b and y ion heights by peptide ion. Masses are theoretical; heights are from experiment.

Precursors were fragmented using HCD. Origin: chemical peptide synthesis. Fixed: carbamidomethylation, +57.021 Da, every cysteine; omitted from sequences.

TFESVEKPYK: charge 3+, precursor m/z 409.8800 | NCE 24
147.113	100	y1
249.123	38	b2
407.229	33	y3
425.737	31	y7^2
490.258	85	y8^2
535.324	11	y4
563.793	89	y9^2
664.366	21	y5
763.435	17	y6
850.467	27	y7

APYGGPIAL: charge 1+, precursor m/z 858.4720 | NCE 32
169.097	27	b2
203.139	7	y2
332.160	9	b3
389.182	20	b4
413.276	61	y4
446.203	50	b5
470.297	17	y5
527.319	8	y6
543.256	24	b6
656.340	100	b7
690.382	10	y7
727.377	56	b8
787.435	34	y8

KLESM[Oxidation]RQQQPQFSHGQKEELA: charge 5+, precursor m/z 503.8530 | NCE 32
203.139	18	y2
242.186	10	b2
297.157	2	b7^3
332.182	1	y3
339.843	19	b8^3
371.229	10	b3
381.202	12	b6^2
382.524	6	y10^3
382.529	6	b9^3
414.880	1	b10^3
425.211	2	y11^3
445.232	40	b7^2
456.233	24	y8^2
457.561	45	y12^3
457.566	45	b11^3
461.224	2	y4
499.749	15	y9^2
509.261	100	b8^2
573.283	100	y10^2
573.290	100	b9^2
589.319	6	y5
605.296	3	b5
621.817	11	b10^2
637.312	11	y11^2
642.979	1	b16^3
685.839	55	y12^2
685.846	55	b11^2
717.378	3	y6
774.399	9	y7
911.458	5	y8
998.490	3	y9
1017.515	3	b8
1145.559	3	y10
1145.573	3	b9

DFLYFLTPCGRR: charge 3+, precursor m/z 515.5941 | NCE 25
175.119	1	y1
263.103	31	b2
323.166	2	y5^2
373.690	5	y6^2
376.187	12	b3
430.232	12	y7^2
503.766	49	y8^2
539.250	2	b4
585.298	100	y9^2
641.840	78	y10^2
645.325	1	y5
686.318	1	b5
715.374	1	y11^2
746.373	1	y6
799.403	1	b6
859.457	1	y7

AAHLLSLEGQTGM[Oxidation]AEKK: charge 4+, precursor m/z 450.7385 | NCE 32
143.081	4	b2
147.113	66	y1
275.208	31	y2
280.140	48	b3
340.176	22	y6^2
390.700	26	y7^2
393.224	46	b4
454.729	7	y8^2
475.287	9	y4
483.240	91	y9^2
506.309	31	b5
547.761	50	y10^2
553.291	11	y15^3
593.341	100	b6
604.303	17	y11^2
679.344	29	y6
706.425	14	b7
780.392	39	y7

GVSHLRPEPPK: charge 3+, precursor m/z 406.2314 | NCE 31
147.113	32	y1
157.097	26	b2
171.113	10	y3^2
244.166	26	y2
325.690	8	b6^2
341.218	50	y3
362.211	8	y6^2
418.753	26	y7^2
438.738	52	b8^2
487.264	48	b9^2
487.283	48	y8^2
494.272	9	b5
530.799	100	y9^2
876.469	9	b8